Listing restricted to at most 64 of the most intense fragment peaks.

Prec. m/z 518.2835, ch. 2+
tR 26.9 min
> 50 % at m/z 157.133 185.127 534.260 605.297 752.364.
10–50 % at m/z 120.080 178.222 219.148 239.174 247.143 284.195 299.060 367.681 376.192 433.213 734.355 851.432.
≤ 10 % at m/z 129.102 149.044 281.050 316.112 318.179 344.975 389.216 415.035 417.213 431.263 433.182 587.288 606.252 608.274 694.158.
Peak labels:
376.19 y4
433.21 y5
534.26 y6
605.30 y7
752.36 y8
851.43 y9
185.13 b2
284.20 b3
431.26 b4
587.29 y7-H2O
734.36 y8-H2O
367.68 y8-H2O 2+
417.21 y9-H2O 2+
157.13 a2
219.15 int. VF-CO
247.14 int. VF
318.18 int. VFA
120.08 Imm-F
Possible identities:
1) AIVFATGGSGR, almost certain
Chemical formula: C45H74N14O14; Explained intensity: 83%; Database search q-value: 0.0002; Taxon: Mycolicibacterium smegmatis; Order not shown by the fragments: A1-I2, G8-R11

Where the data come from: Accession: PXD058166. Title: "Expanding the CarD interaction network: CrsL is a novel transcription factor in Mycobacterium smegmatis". The sample is from Mycolicibacterium smegmatis. Experimental condition: material: cells; genotype: CarD-FLAG; treatment: anhydrotetracycline induction; dose: 1 ng/mL anhydrotetracycline; time: stationary phase (24 h); medium: Middlebrook 7H9 with 0.2% glycerol and 0.05% Tween 80; extract: anti-FLAG immunoprecipitation eluate. Enzymatic digestion was performed using trypsin. Precursors were fragmented using HCD; instrument: Orbitrap Fusion Lumos.